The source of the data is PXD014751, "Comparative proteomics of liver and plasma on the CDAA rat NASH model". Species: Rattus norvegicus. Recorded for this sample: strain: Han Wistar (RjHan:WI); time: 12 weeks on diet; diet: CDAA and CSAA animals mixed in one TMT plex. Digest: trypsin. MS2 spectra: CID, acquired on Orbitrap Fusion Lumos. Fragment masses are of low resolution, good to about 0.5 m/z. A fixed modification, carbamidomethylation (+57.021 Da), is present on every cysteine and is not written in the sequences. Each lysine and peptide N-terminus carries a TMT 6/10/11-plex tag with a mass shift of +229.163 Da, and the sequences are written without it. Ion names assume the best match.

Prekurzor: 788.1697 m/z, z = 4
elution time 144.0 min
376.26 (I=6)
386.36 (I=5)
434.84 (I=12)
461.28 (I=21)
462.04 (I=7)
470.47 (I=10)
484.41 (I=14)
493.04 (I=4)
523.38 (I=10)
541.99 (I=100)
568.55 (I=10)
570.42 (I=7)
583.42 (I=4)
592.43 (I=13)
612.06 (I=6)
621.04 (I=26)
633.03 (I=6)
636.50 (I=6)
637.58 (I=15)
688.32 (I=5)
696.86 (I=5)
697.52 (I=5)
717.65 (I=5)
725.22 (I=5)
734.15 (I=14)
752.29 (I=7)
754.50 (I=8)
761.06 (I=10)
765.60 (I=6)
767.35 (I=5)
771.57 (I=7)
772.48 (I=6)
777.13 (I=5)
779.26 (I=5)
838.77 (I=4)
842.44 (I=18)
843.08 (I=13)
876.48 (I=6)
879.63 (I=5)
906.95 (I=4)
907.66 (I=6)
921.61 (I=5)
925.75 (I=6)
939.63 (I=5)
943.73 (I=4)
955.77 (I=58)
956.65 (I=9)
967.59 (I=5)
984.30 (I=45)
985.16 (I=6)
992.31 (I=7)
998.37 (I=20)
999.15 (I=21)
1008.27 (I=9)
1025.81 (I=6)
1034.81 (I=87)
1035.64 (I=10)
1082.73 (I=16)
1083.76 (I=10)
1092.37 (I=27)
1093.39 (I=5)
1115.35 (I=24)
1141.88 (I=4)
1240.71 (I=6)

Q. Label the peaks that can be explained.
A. 376.26 -> y1; 434.84 -> b7^2; 461.28 -> y5^2; 484.41 -> b8^2; 523.38 -> y2; 541.99 -> b9^2; 568.55 -> y7^2; 570.42 -> b3; 592.43 -> b10^2; 621.04 -> b11^2; 636.50 -> y3; 637.58 -> y13^3; 734.15 -> b13^2; 754.50 -> b6-17; 761.06 -> y10^2; 765.60 -> y4; 771.57 -> b6; 842.44 -> y11^2; 879.63 -> b15^2; 906.95 -> y12^2; 921.61 -> y5; 943.73 -> b16^2; 955.77 -> y13^2; 967.59 -> b8; 984.30 -> y14^2; 999.15 -> b17-18^2; 1008.27 -> b17^2; 1034.81 -> y15^2; 1082.73 -> b9; 1083.76 -> b9+i; 1092.37 -> y16^2; 1115.35 -> b19^2; 1240.71 -> b11

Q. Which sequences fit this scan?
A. RLASGGPVDTGPEYQQEVDRELFK, 99%